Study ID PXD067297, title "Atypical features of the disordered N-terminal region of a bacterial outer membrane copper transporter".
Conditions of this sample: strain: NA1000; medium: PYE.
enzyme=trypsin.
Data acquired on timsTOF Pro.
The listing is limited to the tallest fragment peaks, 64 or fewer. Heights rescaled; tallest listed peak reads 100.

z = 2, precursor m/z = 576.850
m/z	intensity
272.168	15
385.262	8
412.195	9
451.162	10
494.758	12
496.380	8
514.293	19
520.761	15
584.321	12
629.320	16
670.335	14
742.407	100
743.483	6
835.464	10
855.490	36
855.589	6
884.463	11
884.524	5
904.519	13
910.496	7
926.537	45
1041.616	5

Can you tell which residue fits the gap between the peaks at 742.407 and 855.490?
Taking the difference yields 113.083, in agreement with leucine or isoleucine (L/I), residue mass 113.084.

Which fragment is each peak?
742.407 y(6), 926.537 y(8), 855.490 y(7), 514.293 y(4), 629.320 y(5), 272.168 y(2), 385.262 y(3)

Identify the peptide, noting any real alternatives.
1) LLAILDELPR (99%)